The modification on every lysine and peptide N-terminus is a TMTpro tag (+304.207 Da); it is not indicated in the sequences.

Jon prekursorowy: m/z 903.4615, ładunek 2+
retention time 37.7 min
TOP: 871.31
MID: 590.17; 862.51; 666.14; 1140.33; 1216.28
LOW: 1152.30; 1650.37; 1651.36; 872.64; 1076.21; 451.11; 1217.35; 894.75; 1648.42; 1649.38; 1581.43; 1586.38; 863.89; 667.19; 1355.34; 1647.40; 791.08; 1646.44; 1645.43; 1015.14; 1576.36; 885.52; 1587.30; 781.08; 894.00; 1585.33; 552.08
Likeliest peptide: GLDSNSM(ox)DNTK, very strong
Modifications: oxidation on M7
Theoretical neutral mass: 1804.9122 Da
Backbone bonds with an ion: 3 of 10
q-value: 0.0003
Taxon: Bacillus phage
Order not fixed by the main ion series: G1-D3, S4-D8, N9-T10
Fragment ions: y1 at 451.11, b3 at 590.17, y3 at 666.14, y3 M+1 at 667.19, b8 at 1140.33, y8 at 1216.28, y8 M+1 at 1217.35, b10 at 1355.34

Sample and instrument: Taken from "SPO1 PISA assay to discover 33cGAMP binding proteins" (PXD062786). In terms of species, the sample is from Bacillus phage SPO1. Sample conditions: material: phage-infected cell lysate; extract: soluble protein after heat treatment (PISA); multiplexed conditions: buffer control, 3′3′-cGAMP 200 µM, 3′3′-cGG 200 µM; heat gradient 48–58 °C. Digestion: trypsin. The measurements used Orbitrap Eclipse as the mass spectrometer and CID for fragmentation. Expect fragment mass errors of up to 0.5 m/z.